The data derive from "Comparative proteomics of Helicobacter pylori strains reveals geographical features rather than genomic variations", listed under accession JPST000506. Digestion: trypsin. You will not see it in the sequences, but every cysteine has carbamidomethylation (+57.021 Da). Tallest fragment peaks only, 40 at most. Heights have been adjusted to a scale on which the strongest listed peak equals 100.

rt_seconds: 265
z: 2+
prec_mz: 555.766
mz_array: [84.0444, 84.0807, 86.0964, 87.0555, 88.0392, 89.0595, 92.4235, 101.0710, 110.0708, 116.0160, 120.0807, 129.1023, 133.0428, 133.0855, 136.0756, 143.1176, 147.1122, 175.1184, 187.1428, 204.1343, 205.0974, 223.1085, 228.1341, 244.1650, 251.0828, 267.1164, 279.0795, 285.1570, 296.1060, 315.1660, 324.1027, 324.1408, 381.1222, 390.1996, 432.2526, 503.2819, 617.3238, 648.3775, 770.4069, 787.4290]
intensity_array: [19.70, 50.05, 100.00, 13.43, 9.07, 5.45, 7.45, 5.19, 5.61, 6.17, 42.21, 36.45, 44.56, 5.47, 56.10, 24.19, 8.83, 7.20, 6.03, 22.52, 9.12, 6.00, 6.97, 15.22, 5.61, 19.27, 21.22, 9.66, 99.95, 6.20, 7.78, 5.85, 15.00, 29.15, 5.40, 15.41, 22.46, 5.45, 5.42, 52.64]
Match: CYGLNLGEGK - almost certain, 99%
Chemical formula: C47H75N13O16S | Theoretical neutral mass: 1109.5175 Da | Explained intensity: 74% | Cleavages seen: 7 of 9 | Measured neutral mass: 1109.517 Da | Order taken from the database: C1-Y2, G7-E8
Fragment assignments:
| m/z | ion |
|---|---|
| 147.1122 | y1 |
| 204.1343 | y2 |
| 390.1996 | y4 |
| 503.2819 | y5 |
| 617.3238 | y6 |
| 787.4290 | y8 |
| 324.1027 | b2 |
| 381.1222 | b3 |
| 129.1023 | y1-H2O |
| 315.1660 | y3-H2O |
| 770.4069 | y8-NH3 |
| 133.0428 | a1 |
| 296.1060 | a2 |
| 228.1341 | int. LN |
| 285.1570 | int. GLN |
| 84.0444 | immonium E-H2O |
| 84.0807 | immonium K-NH3 |
| 86.0964 | immonium L/I |
| 87.0555 | immonium N |
| 136.0756 | immonium Y |